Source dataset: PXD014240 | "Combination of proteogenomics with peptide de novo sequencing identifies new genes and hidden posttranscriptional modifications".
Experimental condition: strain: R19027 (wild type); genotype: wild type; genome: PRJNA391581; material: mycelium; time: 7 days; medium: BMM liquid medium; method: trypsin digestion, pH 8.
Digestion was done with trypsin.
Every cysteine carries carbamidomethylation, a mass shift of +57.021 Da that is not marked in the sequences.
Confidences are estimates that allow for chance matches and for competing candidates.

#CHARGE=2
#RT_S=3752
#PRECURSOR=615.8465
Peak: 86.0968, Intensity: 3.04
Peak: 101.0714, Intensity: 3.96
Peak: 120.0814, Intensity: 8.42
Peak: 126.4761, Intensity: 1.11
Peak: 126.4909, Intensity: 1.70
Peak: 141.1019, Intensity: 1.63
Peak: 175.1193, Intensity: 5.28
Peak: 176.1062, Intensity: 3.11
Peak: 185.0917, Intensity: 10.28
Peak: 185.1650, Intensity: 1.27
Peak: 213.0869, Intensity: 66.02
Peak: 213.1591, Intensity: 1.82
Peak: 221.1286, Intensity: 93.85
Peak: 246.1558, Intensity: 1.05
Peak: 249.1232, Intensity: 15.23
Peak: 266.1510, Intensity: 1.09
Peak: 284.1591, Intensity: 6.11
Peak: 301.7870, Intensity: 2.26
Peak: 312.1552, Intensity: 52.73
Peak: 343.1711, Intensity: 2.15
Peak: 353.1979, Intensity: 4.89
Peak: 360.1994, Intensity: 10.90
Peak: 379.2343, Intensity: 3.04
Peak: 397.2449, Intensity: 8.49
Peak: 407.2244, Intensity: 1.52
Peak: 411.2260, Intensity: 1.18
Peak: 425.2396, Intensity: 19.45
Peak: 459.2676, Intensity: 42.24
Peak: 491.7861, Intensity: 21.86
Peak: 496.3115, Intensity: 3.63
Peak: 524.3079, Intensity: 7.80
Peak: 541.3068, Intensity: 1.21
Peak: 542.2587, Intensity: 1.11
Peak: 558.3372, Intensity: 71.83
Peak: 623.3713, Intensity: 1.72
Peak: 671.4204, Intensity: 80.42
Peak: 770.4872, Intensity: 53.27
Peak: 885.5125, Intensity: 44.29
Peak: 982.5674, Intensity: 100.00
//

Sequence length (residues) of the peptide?
11 residues.

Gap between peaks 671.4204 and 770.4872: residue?
The gap amounts to 99.0668; the matching residue is valine (V) at residue mass 99.0684.

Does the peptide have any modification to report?
None to report.

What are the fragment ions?
mz,ion
175.1193,y1 +R
246.1558,y2 +A
360.1994,y3 +N
459.2676,y4 +V
558.3372,y5 +V
671.4204,y6 +L
770.4872,y7 +V
885.5125,y8 +D
982.5674,y9 +P
491.7861,y9 2+
249.1232,b2 +TF
343.1711,y3-NH3
541.3068,y5-NH3
542.2587,b5-H2O
221.1286,a2
185.0917,PD-CO internal
185.1650,VL-CO internal
213.0869,PD internal
213.1591,VL internal
312.1552,PDV internal
425.2396,PDVL internal
524.3079,PDVLV internal
623.3713,PDVLVV internal
86.0968,Imm-L/I
120.0814,Imm-F

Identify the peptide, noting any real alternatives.
TFPDVLVVNAR, near certain, 99%

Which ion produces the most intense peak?
At m/z 982.5674 the ion is y9, which denotes the last 9 residues (PDVLVVNAR), charge 1+.

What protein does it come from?
Ubiquitin carboxyl-terminal hydrolase (SMACR_09023, A0A8S8ZXH7), residues 522 to 532.

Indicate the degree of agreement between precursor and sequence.
With a calculated m/z of 615.8457, the error comes to +1.3 ppm.

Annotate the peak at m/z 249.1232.
The peak at m/z 249.1232 belongs to b2, i.e. the first 2 residues (TF), charge 1+.